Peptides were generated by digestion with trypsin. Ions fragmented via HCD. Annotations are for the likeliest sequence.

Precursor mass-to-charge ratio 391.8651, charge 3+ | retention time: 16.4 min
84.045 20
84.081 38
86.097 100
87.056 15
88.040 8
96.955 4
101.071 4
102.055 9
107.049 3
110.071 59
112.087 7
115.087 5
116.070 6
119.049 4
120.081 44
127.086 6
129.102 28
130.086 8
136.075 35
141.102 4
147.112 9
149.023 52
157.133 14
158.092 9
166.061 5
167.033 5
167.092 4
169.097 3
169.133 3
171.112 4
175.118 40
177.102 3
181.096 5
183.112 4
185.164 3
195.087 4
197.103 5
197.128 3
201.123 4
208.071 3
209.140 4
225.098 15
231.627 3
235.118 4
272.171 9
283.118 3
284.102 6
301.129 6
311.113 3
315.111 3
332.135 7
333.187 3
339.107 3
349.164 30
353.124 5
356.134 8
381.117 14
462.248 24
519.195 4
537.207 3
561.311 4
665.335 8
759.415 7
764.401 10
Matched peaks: 175.118: y1+ +R, 349.164: y2+ +C(pam), 462.248: y3+ +I, 231.627: y3++, 561.311: y4+ +V, 759.415: y6+ +PT, 158.092: y1-NH3+, 332.135: y2-NH3+, 87.056: a1+, 183.112: int TV-H2O, 201.123: int TV, 235.118: int HP, 301.129: int YH, 86.097: L/I immonium, 110.071: H immonium, 112.087: R-NH3 immonium, 136.075: Y immonium
Best match: NYHPTVIC(pam)R
Est. probability: 90%
Modifications: propionamide on C8 | Formula: C51H80N16O14S | Monoisotopic mass: 1172.5761 Da | Precursor error: -2.2 ppm | Explained intensity: 46% | Backbone bonds with an ion: 5 of 8 | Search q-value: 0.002 | Observed mass: 1172.573 Da | Order taken from the database: N1-H3, P4-T5